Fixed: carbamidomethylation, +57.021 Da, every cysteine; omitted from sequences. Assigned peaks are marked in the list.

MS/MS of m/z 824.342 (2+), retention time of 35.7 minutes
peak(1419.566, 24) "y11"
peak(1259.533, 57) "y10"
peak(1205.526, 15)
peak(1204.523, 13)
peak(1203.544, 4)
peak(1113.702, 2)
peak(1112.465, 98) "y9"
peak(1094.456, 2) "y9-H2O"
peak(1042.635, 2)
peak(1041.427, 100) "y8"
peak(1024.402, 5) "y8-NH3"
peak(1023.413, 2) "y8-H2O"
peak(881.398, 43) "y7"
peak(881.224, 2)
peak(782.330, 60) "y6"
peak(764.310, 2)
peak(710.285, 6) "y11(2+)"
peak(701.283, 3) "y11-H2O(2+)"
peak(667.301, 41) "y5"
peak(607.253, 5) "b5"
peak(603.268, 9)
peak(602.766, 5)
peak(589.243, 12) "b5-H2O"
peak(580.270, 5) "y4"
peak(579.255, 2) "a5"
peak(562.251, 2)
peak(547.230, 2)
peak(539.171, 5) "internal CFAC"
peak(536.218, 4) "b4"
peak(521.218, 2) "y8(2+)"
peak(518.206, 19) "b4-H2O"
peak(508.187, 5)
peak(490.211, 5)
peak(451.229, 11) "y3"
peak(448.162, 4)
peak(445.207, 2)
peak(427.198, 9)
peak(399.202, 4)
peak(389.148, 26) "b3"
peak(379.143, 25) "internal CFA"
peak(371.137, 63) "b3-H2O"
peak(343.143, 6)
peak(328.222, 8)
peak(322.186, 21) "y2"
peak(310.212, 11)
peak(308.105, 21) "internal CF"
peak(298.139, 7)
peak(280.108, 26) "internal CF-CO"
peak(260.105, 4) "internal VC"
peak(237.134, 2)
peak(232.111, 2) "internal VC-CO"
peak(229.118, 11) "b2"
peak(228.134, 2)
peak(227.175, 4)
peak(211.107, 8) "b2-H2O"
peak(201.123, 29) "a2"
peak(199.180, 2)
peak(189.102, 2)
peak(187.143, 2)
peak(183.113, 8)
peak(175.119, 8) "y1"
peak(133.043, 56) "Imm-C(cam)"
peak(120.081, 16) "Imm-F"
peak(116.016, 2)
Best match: EVCFACVDSEEFR - confident
PTMs: only the fixed ones
Elemental formula: C69H102N18O25S2
Monoisotopic mass: 1646.6705 Da
Backbone bonds with an ion: 11 of 12
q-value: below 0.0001
Protein's organism: Nezara viridula

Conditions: Taxon: Nezara viridula. Experimental condition: material: salivary glands; sex and stage: mature female; extract: soluble protein extract, trypsin digest. The protease here was trypsin. Instrument | Q Exactive Plus.